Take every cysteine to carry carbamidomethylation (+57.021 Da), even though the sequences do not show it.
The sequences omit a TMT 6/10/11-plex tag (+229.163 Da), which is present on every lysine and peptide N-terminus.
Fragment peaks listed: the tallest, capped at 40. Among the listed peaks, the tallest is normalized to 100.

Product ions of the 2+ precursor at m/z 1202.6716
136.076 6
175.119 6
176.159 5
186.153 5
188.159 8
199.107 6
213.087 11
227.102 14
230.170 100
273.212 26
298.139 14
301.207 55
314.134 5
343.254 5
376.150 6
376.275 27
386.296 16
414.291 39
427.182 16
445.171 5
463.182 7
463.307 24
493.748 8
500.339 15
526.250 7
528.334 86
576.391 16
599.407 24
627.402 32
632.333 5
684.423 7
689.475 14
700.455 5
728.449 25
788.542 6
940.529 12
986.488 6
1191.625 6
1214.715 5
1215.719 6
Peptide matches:
1. ALNVTPDYSPEAEVLLSK 99%
Theoretical neutral mass: 2403.3303 Da | Protein: Tetratricopeptide repeat protein 5 (Ttc5, Q99LG4) | Neutral mass: 2403.329 Da | Order taken from the database: P6-D7, Y8-S9, P10-E13
Annotated peaks: 230.170 [tag ion]; 528.334 [b3]; 301.207 [b1]; 414.291 [b2]; 627.402 [b4]; 376.275 [y1]; 273.212 [a1]; 728.449 [b5]; 463.307 [y2]; 599.407 [a4]; 576.391 [y3]; 427.182 [int. PEAE]; 386.296 [a2]; 500.339 [a3]; 227.102 [int. PE]; 689.475 [y4]; 298.139 [int. PEA]; 940.529 [b7]; 213.087 [int. PD]; 526.250 [int. PEAEV]; 463.182 [int. PDYS]; 136.076 [Imm-Y]; 788.542 [y5]; 376.150 [int. PDY]; 1215.719 [y9 iso1]; 199.107 [int. TP]; 700.455 [a5]; 314.134 [int. TPD]; 1214.715 [y9]

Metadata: Derived from Mus musculus. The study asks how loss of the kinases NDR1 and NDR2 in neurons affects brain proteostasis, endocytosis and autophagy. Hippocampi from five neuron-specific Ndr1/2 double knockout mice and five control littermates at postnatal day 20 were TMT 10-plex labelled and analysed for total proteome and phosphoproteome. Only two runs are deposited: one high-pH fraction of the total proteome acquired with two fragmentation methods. Sample details: strain: C57BL/6J background; material: hippocampus; time: postnatal day 20; extract: total proteome (phospho-enrichment flow-through), high-pH reversed-phase fraction; tmt mix: 5 control and 5 Ndr1/2 double knockout hippocampi; fraction: high-pH fraction 4. The proteins had been digested by trypsin. The peptide ions were fragmented by HCD; the mass spectrometer was Orbitrap Eclipse.